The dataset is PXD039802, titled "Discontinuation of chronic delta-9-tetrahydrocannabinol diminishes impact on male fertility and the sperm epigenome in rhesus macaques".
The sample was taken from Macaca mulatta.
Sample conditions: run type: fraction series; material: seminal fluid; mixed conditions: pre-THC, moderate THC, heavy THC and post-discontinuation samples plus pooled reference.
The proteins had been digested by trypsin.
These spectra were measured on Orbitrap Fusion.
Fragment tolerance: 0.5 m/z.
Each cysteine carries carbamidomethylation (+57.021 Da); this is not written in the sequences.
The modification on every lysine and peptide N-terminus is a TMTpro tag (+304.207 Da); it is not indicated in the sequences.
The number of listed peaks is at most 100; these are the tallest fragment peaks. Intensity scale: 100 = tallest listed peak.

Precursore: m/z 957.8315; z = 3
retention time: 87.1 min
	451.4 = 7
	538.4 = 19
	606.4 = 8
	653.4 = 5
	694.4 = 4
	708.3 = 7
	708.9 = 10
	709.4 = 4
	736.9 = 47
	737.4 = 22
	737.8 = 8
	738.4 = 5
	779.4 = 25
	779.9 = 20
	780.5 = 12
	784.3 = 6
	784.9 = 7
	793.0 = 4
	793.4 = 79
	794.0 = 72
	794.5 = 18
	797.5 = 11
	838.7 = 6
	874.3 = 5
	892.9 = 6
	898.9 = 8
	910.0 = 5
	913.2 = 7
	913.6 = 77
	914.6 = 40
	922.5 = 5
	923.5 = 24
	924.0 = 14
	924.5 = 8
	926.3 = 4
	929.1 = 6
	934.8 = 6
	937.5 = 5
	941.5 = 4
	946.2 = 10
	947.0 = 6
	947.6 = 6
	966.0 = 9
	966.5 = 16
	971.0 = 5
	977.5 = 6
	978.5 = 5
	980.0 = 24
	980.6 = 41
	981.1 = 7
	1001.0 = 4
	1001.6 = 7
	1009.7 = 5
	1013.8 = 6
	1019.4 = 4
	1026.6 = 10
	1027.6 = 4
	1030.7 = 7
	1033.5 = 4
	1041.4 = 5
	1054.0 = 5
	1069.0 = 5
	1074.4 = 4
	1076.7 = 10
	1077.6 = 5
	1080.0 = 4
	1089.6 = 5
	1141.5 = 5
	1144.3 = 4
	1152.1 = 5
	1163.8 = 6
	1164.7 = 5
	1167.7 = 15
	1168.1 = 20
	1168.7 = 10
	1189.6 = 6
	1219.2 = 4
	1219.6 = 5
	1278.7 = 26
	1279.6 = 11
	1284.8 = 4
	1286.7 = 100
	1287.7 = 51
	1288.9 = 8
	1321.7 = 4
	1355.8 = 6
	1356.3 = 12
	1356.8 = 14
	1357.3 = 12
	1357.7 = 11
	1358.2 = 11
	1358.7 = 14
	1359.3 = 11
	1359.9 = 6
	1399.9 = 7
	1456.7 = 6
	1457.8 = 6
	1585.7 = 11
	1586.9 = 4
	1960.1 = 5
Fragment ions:
m/z 451.4: y_1
m/z 538.4: y_2
m/z 653.4: y_3
m/z 913.6: y_5
m/z 1026.6: y_6
m/z 1189.6: y_7
m/z 1286.7: y_8
m/z 1399.9: y_9
m/z 1456.7: y_10
m/z 797.5: y_11^2
m/z 606.4: b_3
m/z 977.5: b_6
m/z 1163.8: b_8
m/z 1278.7: b_9
m/z 708.3: b_10^2
m/z 736.9: b_11^2
m/z 1585.7: b_12
m/z 793.4: b_12^2
m/z 923.5: b_14^2
m/z 980.0: b_15^2
m/z 1167.7: b_18^2
m/z 1009.7: y_6-17
m/z 1076.7: b_7 or y_16^2
m/z 914.6: y_5 isotope
m/z 1027.6: y_6 isotope
m/z 1164.7: b_8 isotope
m/z 1279.6: b_9 isotope
m/z 1287.7: y_8 isotope
m/z 1457.8: y_10 isotope
m/z 1586.9: b_12 isotope
Rank 1: MAVNQEVSDHGLPYLPYDSK
P(correct): 0.99
Other candidates: none in contention
Modifications: only the fixed ones
Precursor mass error: -1.5 ppm
Intensity explained: 50%
Backbone bonds with an ion: 13 of 19
Peptide ends: one end was not made by the enzyme
Residues whose order the peaks leave open: M1-V3, N4-E6, V7-S8, P16-Y17